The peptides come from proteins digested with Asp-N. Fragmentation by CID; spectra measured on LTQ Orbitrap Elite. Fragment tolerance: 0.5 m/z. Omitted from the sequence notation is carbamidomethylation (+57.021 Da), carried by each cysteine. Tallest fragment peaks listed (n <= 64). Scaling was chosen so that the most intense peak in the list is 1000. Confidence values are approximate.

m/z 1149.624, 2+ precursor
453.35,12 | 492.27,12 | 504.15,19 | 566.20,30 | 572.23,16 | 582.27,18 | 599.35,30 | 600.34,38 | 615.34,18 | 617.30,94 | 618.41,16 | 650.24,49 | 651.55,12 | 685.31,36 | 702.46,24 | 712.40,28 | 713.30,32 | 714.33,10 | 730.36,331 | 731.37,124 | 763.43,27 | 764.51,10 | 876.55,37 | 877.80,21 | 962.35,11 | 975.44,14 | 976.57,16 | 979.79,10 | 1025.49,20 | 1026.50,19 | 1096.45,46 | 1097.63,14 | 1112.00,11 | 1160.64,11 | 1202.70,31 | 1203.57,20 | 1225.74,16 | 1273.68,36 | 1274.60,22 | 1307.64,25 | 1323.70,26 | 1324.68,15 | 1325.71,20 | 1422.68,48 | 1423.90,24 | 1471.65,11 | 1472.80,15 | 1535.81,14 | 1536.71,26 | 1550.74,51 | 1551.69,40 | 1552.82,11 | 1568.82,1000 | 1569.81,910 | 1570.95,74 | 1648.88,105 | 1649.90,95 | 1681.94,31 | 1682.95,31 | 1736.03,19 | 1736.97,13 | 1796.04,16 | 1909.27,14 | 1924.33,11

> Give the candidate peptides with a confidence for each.
  DIFQLLPPTAQVVLLSATM[Oxidation]PQ - 0.99

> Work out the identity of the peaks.
650.24 -> y6, 763.43 -> y7, 876.55 -> y8, 1202.70 -> y11, 1273.68 -> y12, 1568.82 -> y15, 1681.94 -> y16, 617.30 -> b5, 730.36 -> b6, 1096.45 -> b10, 1323.70 -> b12, 1422.68 -> b13, 1648.88 -> b15, 1550.74 -> y15-H2O, 599.35 -> b5-H2O, 600.34 -> b5-NH3, 712.40 -> b6-H2O, 713.30 -> b6-NH3, 702.46 -> a6, 618.41 -> b5 isotope, 714.33 -> b6-NH3 isotope, 731.37 -> b6 isotope, 764.51 -> y7 isotope, 1097.63 -> b10 isotope, 1203.57 -> y11 isotope, 1274.60 -> y12 isotope, 1324.68 -> b12 isotope, 1569.81 -> y15 isotope, 1649.90 -> b15 isotope, 1682.95 -> y16 isotope

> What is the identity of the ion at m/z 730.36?
The peak at m/z 730.36 comes from b6, that is, the first 6 residues (DIFQLL), charge 1+.

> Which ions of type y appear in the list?
y6, y7, y8, y11, y12, y15 and y16.

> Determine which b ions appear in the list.
b5, b6, b10, b12, b13 and b15.